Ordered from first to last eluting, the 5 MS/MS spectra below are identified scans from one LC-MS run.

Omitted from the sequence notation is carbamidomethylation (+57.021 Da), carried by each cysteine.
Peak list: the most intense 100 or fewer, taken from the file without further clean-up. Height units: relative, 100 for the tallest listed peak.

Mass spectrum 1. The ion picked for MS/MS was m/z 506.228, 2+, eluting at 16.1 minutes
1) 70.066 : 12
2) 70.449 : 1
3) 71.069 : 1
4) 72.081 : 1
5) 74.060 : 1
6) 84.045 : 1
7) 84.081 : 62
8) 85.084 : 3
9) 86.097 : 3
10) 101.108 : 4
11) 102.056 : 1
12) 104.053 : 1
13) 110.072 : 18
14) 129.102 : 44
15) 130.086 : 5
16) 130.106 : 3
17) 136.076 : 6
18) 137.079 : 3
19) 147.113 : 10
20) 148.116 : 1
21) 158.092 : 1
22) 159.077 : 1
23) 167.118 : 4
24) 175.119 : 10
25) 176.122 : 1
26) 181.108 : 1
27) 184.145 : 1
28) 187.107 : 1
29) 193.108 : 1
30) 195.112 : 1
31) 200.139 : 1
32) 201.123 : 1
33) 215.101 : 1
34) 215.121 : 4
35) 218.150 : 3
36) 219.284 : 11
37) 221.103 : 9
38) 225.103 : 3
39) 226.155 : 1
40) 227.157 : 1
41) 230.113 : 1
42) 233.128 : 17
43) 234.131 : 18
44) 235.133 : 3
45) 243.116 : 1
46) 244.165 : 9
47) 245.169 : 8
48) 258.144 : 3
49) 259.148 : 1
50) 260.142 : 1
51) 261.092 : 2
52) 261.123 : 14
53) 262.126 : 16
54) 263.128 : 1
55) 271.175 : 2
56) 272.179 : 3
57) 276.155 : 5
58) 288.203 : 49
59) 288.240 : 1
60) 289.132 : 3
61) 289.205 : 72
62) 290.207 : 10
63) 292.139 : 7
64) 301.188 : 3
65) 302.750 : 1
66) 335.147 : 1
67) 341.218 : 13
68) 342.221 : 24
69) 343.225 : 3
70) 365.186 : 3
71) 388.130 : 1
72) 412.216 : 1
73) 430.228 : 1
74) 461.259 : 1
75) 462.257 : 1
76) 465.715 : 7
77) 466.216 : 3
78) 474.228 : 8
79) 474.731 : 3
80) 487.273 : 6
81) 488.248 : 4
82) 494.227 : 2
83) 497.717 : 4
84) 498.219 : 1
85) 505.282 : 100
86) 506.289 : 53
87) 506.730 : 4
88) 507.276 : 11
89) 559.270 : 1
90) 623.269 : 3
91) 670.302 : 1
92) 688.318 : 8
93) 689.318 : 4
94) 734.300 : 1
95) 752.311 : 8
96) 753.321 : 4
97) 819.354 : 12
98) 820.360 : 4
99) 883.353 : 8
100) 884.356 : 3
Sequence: KMEEEM[+15.9949]AK
Probability correct: 0.90
Modified residues: oxidation on M6 | Elemental formula: C40H70N10O16S2 | Intensity explained: 28%
Fragment matches:
m/z 147.113: y1
m/z 218.150: y2
m/z 365.186: y3
m/z 494.227: y4
m/z 623.269: y5
m/z 752.311: y6
m/z 883.353: y7
m/z 260.142: b2
m/z 129.102: y1-H2O
m/z 130.086: y1-NH3
m/z 200.139: y2-H2O
m/z 201.123: y2-NH3
m/z 301.188: y3-CH4SO
m/z 430.228: y4-CH4SO
m/z 559.270: y5-CH4SO
m/z 688.318: y6-CH4SO
m/z 734.300: y6-H2O
m/z 819.354: y7-CH4SO
m/z 243.116: b2-NH3
m/z 101.108: a1
m/z 474.228: precursor-CH4SO^2+
m/z 497.717: precursor-NH3^2+
m/z 84.045: imm E-H2O
m/z 84.081: imm K-NH3
m/z 102.056: imm E
m/z 104.053: imm M
m/z 85.084: imm K-NH3 isotope
m/z 130.106: y1-H2O isotope
m/z 148.116: y1 isotope
m/z 474.731: precursor-CH4SO^2+ isotope
m/z 498.219: precursor-NH3^2+ isotope
m/z 689.318: y6-CH4SO isotope
m/z 753.321: y6 isotope
m/z 820.360: y7-CH4SO isotope
m/z 884.356: y7 isotope

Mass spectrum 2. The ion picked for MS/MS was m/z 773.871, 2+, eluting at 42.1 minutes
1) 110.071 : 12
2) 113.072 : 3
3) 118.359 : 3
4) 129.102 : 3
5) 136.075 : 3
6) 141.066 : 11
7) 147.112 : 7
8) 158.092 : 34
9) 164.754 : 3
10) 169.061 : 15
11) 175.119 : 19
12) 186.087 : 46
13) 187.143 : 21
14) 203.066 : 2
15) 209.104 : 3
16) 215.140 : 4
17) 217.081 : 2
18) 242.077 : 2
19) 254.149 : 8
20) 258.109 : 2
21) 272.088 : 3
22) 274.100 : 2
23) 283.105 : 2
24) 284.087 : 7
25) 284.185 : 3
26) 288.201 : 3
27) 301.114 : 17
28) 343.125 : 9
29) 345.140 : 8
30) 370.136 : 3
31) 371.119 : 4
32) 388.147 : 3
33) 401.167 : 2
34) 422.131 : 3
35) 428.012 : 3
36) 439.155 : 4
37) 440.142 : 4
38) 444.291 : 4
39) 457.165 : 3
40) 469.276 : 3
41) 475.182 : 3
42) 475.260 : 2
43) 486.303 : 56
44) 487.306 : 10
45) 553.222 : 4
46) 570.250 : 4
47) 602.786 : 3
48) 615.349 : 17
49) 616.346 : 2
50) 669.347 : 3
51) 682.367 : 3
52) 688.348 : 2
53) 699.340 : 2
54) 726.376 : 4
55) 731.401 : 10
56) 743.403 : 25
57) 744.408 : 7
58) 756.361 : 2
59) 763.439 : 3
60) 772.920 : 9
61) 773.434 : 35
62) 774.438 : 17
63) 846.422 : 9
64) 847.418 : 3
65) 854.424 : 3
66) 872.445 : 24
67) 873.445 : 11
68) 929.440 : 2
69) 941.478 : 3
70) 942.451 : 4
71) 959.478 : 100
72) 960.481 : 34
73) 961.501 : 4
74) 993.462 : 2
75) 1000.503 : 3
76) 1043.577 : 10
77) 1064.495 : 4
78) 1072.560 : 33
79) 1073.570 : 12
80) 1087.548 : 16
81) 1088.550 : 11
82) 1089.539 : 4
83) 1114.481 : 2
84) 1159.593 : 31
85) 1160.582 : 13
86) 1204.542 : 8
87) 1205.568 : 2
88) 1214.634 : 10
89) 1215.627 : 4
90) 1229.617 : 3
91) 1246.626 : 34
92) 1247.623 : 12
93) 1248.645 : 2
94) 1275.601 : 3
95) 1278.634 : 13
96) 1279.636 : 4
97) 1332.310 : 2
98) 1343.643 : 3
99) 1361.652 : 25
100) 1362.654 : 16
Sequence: NADSSLSEQEPTLR
Probability correct: 0.99
Modified residues: none | Elemental formula: C62H103N19O27 | Intensity explained: 66% | Protein match: Eukaryotic translation initiation factor 3 subunit I (eIF3i, O02195)
Fragment matches:
m/z 175.119: y1
m/z 288.201: y2
m/z 486.303: y4
m/z 615.349: y5
m/z 743.403: y6
m/z 872.445: y7
m/z 959.478: y8
m/z 1072.560: y9
m/z 1159.593: y10
m/z 1246.626: y11
m/z 1361.652: y12
m/z 186.087: b2
m/z 301.114: b3
m/z 388.147: b4
m/z 475.182: b5
m/z 469.276: y4-NH3
m/z 726.376: y6-NH3
m/z 942.451: y8-NH3
m/z 1343.643: y12-H2O
m/z 169.061: b2-NH3
m/z 283.105: b3-H2O
m/z 284.087: b3-NH3
m/z 370.136: b4-H2O
m/z 371.119: b4-NH3
m/z 457.165: b5-H2O
m/z 570.250: b6-H2O
m/z 158.092: a2
m/z 187.143: int. TL-CO
m/z 203.066: int. DS
m/z 215.140: int. TL
m/z 217.081: int. SE
m/z 258.109: int. EQ
m/z 345.140: int. SEQ
m/z 487.306: y4 isotope
m/z 744.408: y6 isotope
m/z 873.445: y7 isotope
m/z 960.481: y8 isotope
m/z 1073.570: y9 isotope
m/z 1247.623: y11 isotope
m/z 1362.654: y12 isotope

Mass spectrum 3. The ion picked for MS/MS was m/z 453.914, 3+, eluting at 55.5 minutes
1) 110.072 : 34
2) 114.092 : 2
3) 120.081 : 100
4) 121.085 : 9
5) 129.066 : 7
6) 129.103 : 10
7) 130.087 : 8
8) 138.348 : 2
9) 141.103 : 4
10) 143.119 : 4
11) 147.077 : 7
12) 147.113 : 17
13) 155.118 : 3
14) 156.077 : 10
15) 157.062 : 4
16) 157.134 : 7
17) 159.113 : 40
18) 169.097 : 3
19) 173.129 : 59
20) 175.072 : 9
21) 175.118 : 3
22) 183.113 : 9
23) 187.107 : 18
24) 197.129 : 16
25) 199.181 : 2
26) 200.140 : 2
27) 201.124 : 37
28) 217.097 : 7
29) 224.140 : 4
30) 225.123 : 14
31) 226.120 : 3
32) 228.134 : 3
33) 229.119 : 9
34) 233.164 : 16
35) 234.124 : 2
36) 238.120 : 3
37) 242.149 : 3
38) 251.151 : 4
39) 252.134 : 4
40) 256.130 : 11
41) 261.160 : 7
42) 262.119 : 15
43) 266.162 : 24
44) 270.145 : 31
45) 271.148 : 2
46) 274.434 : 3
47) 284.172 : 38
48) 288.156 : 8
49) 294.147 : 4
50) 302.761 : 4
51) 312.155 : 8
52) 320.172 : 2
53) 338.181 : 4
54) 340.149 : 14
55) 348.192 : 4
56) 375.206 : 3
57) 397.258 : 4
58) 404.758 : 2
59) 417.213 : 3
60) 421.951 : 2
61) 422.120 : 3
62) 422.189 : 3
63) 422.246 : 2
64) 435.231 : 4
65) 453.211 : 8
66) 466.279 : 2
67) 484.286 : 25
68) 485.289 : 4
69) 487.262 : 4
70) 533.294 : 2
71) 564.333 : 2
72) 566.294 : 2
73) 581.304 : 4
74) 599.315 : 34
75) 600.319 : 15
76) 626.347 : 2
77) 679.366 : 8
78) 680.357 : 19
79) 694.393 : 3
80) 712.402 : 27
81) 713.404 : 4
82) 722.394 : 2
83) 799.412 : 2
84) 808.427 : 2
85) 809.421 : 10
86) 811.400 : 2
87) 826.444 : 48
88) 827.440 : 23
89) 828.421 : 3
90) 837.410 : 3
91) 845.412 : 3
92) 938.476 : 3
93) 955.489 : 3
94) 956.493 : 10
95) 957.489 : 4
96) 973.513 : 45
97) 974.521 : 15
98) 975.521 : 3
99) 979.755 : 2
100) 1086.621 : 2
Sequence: VSSLFNLDSLHK
Probability correct: 0.99
Modified residues: none | Elemental formula: C61H98N16O19 | Intensity explained: 80%
Fragment matches:
m/z 147.113: y1
m/z 284.172: y2
m/z 397.258: y3
m/z 484.286: y4
m/z 599.315: y5
m/z 712.402: y6
m/z 826.444: y7
m/z 973.513: y8
m/z 487.262: y8^2+
m/z 187.107: b2
m/z 129.103: y1-H2O
m/z 130.087: y1-NH3
m/z 266.162: y2-H2O
m/z 466.279: y4-H2O
m/z 581.304: y5-H2O
m/z 694.393: y6-H2O
m/z 348.192: y6-NH3^2+
m/z 808.427: y7-H2O
m/z 809.421: y7-NH3
m/z 956.493: y8-NH3
m/z 169.097: b2-H2O
m/z 256.130: b3-H2O
m/z 159.113: a2
m/z 147.077: int. SS-CO
m/z 157.062: int. SS-H2O
m/z 173.129: int. SL-CO
m/z 175.072: int. SS
m/z 183.113: int. SL-H2O
m/z 200.140: int. NL-CO
m/z 201.124: int. SL
m/z 228.134: int. NL
m/z 229.119: int. LD
m/z 233.164: int. LF-CO
m/z 234.124: int. FN-CO
m/z 251.151: int. LH
m/z 261.160: int. LF
m/z 262.119: int. FN
m/z 270.145: int. SSL-H2O
m/z 288.156: int. SSL
m/z 320.172: int. SLH-H2O
m/z 338.181: int. SLH
m/z 375.206: int. LFN
m/z 453.211: int. DSLH
m/z 110.072: imm H
m/z 120.081: imm F
m/z 121.085: imm F isotope
m/z 271.148: int. SSL-H2O isotope
m/z 485.289: y4 isotope
m/z 600.319: y5 isotope
m/z 713.404: y6 isotope
m/z 827.440: y7 isotope
m/z 957.489: y8-NH3 isotope
m/z 974.521: y8 isotope
m/z 975.521: y8 2nd isotope

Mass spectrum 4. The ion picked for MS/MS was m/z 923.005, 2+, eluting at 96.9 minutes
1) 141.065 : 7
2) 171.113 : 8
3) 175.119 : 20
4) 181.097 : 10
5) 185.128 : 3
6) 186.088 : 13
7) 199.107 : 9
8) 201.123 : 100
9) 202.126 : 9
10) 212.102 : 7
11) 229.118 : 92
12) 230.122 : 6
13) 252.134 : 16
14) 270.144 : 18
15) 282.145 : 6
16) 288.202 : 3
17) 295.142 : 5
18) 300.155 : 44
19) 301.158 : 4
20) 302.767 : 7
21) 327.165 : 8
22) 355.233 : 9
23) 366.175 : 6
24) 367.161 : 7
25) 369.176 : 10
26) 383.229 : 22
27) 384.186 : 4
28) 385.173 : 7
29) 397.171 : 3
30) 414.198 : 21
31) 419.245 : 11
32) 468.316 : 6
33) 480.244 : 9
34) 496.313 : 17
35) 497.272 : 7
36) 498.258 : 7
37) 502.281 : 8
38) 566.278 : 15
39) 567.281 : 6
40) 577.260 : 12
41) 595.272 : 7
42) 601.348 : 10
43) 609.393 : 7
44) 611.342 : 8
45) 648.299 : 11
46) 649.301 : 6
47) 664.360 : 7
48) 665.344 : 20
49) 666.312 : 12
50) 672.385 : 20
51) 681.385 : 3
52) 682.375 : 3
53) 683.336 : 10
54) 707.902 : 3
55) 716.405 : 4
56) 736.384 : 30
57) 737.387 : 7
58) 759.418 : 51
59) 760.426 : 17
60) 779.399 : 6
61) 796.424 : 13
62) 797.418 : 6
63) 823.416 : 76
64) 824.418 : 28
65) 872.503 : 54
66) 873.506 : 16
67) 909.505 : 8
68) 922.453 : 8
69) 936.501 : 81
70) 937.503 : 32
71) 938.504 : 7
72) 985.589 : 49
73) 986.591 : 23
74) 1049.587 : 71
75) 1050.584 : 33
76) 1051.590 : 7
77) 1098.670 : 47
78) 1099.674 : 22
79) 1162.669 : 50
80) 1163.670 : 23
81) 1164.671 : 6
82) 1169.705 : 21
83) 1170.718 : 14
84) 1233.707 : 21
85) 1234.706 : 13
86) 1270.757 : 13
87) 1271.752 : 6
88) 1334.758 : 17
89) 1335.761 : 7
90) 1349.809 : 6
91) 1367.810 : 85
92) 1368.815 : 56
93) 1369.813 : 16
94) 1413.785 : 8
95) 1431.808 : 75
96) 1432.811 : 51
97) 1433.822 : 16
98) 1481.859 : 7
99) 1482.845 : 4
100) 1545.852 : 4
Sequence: DLANPTALLLSAVM[+15.9949]MLR
Probability correct: 0.95
Modified residues: oxidation on M14 | Elemental formula: C80H141N21O24S2 | Intensity explained: 91% | Protein match: Probable isocitrate dehydrogenase [NAD] subunit alpha, mitochondrial (Idh3a, Q9VWH4)
Fragment matches:
m/z 175.119: y1
m/z 288.202: y2
m/z 419.245: y3
m/z 566.278: y4
m/z 665.344: y5
m/z 736.384: y6
m/z 823.416: y7
m/z 936.501: y8
m/z 1049.587: y9
m/z 1162.669: y10
m/z 1233.707: y11
m/z 1334.758: y12
m/z 1431.808: y13
m/z 716.405: y13^2+
m/z 1545.852: y14
m/z 229.118: b2
m/z 300.155: b3
m/z 414.198: b4
m/z 683.336: b7
m/z 796.424: b8
m/z 909.505: b9
m/z 502.281: y4-CH4SO
m/z 601.348: y5-CH4SO
m/z 672.385: y6-CH4SO
m/z 759.418: y7-CH4SO
m/z 872.503: y8-CH4SO
m/z 985.589: y9-CH4SO
m/z 1098.670: y10-CH4SO
m/z 1169.705: y11-CH4SO
m/z 1270.757: y12-CH4SO
m/z 1367.810: y13-CH4SO
m/z 1413.785: y13-H2O
m/z 1481.859: y14-CH4SO
m/z 282.145: b3-H2O
m/z 397.171: b4-NH3
m/z 595.272: b6-NH3
m/z 666.312: b7-NH3
m/z 779.399: b8-NH3
m/z 201.123: a2
m/z 171.113: int. AV
m/z 181.097: int. PT-H2O
m/z 185.128: int. LA
m/z 186.088: int. AN
m/z 199.107: int. PT
m/z 212.102: int. NP
m/z 252.134: int. PTA-H2O
m/z 270.144: int. PTA
m/z 383.229: int. PTAL
m/z 384.186: int. ANPT
m/z 496.313: int. PTALL
m/z 609.393: int. PTALLL
m/z 202.126: a2 isotope
m/z 230.122: b2 isotope
m/z 301.158: b3 isotope
m/z 567.281: y4 isotope
m/z 737.387: y6 isotope
m/z 760.426: y7-CH4SO isotope
m/z 824.418: y7 isotope
m/z 873.506: y8-CH4SO isotope
m/z 937.503: y8 isotope
m/z 938.504: y8 2nd isotope
m/z 986.591: y9-CH4SO isotope
m/z 1050.584: y9 isotope
m/z 1051.590: y9 2nd isotope
m/z 1099.674: y10-CH4SO isotope
m/z 1163.670: y10 isotope
m/z 1164.671: y10 2nd isotope
m/z 1170.718: y11-CH4SO isotope
m/z 1234.706: y11 isotope
m/z 1271.752: y12-CH4SO isotope
m/z 1335.761: y12 isotope
m/z 1368.815: y13-CH4SO isotope
m/z 1369.813: y13-CH4SO 2nd isotope
m/z 1432.811: y13 isotope
m/z 1433.822: y13 2nd isotope

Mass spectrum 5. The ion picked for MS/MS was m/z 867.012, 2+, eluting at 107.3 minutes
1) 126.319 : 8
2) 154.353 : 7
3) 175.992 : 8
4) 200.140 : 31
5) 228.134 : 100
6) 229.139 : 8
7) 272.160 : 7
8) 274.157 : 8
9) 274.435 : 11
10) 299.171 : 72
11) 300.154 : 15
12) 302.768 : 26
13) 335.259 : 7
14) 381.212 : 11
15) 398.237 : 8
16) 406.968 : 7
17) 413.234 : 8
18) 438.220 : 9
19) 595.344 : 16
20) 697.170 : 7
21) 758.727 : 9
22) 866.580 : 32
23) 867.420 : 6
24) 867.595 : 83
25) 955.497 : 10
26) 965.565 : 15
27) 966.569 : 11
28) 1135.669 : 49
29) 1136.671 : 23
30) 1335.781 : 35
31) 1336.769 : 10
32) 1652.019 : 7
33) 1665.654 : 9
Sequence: NLAVSLGLTAVVTIAYK
Probability correct: 0.90
Modified residues: none | Elemental formula: C80H137N19O23 | Intensity explained: 57% | Protein match: Cyclope, isoform A (cype, Q9VMS1)
Fragment matches:
m/z 381.212: y3
m/z 595.344: y5
m/z 965.565: y9
m/z 1135.669: y11
m/z 1335.781: y13
m/z 228.134: b2
m/z 299.171: b3
m/z 398.237: b4
m/z 200.140: a2
m/z 272.160: int. GLT
m/z 229.139: b2 isotope
m/z 966.569: y9 isotope
m/z 1136.671: y11 isotope

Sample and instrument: The sample is from Drosophila melanogaster. Sample details: material: flight muscle. Digestion protease: trypsin. The peptide ions were fragmented by HCD; the mass spectrometer was Q Exactive HF.